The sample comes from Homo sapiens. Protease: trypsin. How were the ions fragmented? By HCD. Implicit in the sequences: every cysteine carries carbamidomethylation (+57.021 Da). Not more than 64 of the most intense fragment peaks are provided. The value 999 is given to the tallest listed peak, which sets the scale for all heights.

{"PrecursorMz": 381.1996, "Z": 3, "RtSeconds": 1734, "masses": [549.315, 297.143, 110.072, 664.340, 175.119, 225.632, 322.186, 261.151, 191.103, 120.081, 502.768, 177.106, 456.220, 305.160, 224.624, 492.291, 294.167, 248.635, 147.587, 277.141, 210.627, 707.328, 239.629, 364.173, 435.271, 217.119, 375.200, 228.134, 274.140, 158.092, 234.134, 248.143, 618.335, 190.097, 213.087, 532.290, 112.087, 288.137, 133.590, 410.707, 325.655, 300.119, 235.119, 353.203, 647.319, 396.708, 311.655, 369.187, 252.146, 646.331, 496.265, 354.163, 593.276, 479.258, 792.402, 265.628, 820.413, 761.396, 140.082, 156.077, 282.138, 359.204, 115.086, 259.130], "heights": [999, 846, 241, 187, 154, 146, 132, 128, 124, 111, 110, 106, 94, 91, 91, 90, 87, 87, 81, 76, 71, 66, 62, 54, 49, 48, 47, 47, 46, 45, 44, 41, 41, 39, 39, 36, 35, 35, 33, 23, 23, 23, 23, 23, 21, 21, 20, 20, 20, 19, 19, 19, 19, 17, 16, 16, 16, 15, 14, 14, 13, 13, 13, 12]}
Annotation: imm H at 110.072, imm R-17 at 112.087, imm F at 120.081, b2^2 at 147.587, y1-17 at 158.092, y1 at 175.119, b3^2 at 191.103, internal-PN(deam) at 213.087, internal-GGL at 228.134, b4^2 at 239.629, b2-17 at 277.141, b5-18^2 at 288.137, b2 at 294.167, b5^2 at 297.143, internal-SPN(deam) at 300.119, y2-17 at 305.160, y2 at 322.186, b6^2 at 325.655, a3 at 353.203, b7^2 at 354.163, b3-17 at 364.173, precursor-18^3 at 375.200, b8^2 at 410.707, y3 at 435.271, internal-RSPN(deam) at 456.220, y4 at 492.291, y9^2 at 502.768, y5-17 at 532.290, y5 at 549.315, b5 at 593.276, y6-17 at 647.319, y6 at 664.340, b7 at 707.328, y7 at 761.396, b8 at 820.413
Likeliest peptide: HRSPN(deam)GGLFR
Match probability: 99%
Also possible: -
PTMs: deamidation on N5
Monoisotopic mass: 1140.5788 Da
Mass error: -1.6 ppm
Intensity explained: 78%
Taxon: Homo sapiens
Order not shown by the fragments: none